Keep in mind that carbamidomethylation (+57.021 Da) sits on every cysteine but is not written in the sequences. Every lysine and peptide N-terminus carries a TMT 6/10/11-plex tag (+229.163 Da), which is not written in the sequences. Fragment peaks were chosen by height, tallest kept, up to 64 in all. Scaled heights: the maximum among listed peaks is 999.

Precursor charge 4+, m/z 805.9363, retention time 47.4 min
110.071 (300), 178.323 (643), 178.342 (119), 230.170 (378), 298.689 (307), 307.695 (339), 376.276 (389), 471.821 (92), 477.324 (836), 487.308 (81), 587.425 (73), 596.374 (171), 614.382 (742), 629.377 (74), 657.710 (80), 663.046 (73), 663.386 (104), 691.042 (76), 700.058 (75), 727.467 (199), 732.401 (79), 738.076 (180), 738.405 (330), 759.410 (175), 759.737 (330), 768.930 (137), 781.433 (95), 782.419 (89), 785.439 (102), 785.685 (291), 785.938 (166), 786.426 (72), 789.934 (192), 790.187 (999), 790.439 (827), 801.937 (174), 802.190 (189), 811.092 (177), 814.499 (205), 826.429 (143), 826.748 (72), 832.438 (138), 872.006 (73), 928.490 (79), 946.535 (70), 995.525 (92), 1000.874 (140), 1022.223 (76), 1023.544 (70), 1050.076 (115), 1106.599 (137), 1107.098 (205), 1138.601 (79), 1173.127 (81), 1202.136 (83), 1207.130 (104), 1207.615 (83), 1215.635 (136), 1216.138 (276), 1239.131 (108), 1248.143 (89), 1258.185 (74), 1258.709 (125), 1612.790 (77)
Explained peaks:
- 477.324: y(2)
- 614.382: y(3)
- 376.276: y(1)
- 230.170: cleaved tag
- 307.695: y(3)(2+)
- 298.689: y(3)-18(2+)
- 110.071: imm. H
- 814.499: y(5)
- 727.467: y(4)
- 789.934: precursor-64(4+)
- 759.410: b(16)(3+)
- 596.374: y(3)-18
- 1239.131: b(18)-17(2+)
- 471.821: b(4)(2+)
- 1138.601: b(16)(2+)
- 629.377: b(7)(2+)
- 587.425: b(1)
- 872.006: b(11)(2+)
Top candidate: KLLEGEESRLESGM[+15.9949]QNMSIHTK
Confidence: 80%
Close rivals: KLLEGEESRLESGMQNM[+15.9949]SIHTK, probability 10%
Protein's organism: Homo sapiens; Measured neutral mass: 3219.716 Da

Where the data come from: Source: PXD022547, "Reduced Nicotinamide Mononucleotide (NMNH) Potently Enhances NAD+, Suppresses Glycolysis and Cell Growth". The sample derives from Homo sapiens. Sample details: material: cultured cells. Cleavage enzyme: trypsin. The measurements used Orbitrap Fusion Lumos as the mass spectrometer and HCD for fragmentation.